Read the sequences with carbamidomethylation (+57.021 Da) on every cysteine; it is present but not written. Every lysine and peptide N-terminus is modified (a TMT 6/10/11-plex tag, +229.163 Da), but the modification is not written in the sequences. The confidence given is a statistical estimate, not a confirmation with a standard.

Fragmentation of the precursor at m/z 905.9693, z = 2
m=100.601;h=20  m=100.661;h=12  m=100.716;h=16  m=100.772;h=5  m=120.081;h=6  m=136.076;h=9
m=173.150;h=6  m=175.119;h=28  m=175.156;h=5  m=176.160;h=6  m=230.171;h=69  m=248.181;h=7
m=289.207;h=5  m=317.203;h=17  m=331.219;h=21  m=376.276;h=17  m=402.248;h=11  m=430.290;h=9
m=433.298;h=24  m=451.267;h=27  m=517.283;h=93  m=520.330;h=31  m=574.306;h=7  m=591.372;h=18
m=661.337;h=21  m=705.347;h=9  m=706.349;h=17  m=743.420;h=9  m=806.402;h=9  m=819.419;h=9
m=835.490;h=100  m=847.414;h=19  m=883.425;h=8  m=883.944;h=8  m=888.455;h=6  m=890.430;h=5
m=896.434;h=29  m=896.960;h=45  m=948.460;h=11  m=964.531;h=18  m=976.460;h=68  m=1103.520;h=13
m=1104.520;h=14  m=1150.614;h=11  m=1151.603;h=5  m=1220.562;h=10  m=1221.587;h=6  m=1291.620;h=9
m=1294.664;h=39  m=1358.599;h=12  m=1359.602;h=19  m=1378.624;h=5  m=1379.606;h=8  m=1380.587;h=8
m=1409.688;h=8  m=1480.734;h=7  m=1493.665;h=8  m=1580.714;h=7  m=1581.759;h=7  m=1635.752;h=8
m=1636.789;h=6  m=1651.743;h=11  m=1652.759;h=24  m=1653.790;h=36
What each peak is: 376.276 = y_1 +K | 433.298 = y_2 +G | 520.330 = y_3 +S | 591.372 = y_4 +A | 835.490 = y_6 +PF | 964.531 = y_7 +E | 1150.614 = y_8 +W | 1294.664 = y_10 +GS | 1409.688 = y_11 +D | 705.347 = y_11 2+ | 1480.734 = y_12 +A | 331.219 = b_1 +T | 517.283 = b_3 +AD | 574.306 = b_4 +G | 661.337 = b_5 +S | 847.414 = b_6 +W | 976.460 = b_7 +E | 1291.620 = b_10 +PFA | 819.419 = a_6 | 948.460 = a_7 | 896.960 = precursor-H2O 2+ | 120.081 = imm(F) | 230.171 = intact tag
Top hit: TADGSWEPFASGK (very likely, 90%)
Molecular formula: C76[13C]8H125N17[15N]2O25 | Intensity explained: 58% | Bonds covered: 11 of 12 | From protein: Transthyretin (Ttr, P02767) | Residues: 56-68 | Stretches of unproven order: P8-F9

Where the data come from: Source organism: Rattus norvegicus. The sample: material: adenohypophysis; multiplexed conditions: negative control and GnRH (gonadorelin) treated. Proteins were proteolysed with trypsin. Which instrument and fragmentation? Q Exactive HF and HCD.